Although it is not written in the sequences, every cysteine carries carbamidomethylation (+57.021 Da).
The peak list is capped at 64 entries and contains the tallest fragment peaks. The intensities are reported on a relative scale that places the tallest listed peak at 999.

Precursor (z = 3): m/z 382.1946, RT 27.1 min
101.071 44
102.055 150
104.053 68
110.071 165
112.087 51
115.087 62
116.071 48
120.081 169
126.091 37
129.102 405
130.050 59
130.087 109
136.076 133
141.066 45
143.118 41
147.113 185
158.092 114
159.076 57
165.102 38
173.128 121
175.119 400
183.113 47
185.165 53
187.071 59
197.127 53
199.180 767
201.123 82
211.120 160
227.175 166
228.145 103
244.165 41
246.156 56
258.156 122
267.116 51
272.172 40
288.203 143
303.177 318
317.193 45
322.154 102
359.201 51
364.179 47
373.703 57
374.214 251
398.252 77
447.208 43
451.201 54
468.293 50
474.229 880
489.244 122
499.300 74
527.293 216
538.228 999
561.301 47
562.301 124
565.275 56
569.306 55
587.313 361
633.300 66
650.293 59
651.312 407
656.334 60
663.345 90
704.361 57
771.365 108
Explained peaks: 102.06 = immonium E, 112.09 = immonium R-17, 158.09 = y1-17, 175.12 = y1, 211.12 = b2-17, 228.15 = b2, 246.16 = y2, 303.18 = y3, 374.21 = y4, 398.25 = b4, 489.24 = y5, 499.30 = a5, 527.29 = b5, 656.33 = b6, 771.37 = b7
Best candidate: ARLGEEDAGAR - 99%
PTMs: none | Molecular formula: C45H77N17O18 | Bond coverage: 8 of 10 | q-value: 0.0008 | Observed mass: 1143.562 Da | Stretches of unproven order: A1-R2, L3-G4

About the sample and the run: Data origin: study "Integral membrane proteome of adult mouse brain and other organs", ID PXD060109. The origin of the sample is Mus musculus. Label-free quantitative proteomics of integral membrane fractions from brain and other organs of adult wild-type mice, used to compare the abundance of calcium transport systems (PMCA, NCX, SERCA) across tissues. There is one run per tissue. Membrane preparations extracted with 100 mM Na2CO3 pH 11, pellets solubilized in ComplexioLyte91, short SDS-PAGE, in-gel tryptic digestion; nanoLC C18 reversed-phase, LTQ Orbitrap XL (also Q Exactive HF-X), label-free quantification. Conditions of this sample: genotype: wild type; material: lung; extract: integral membrane fraction (carbonate-extracted); time: adult. Cleavage enzyme: trypsin.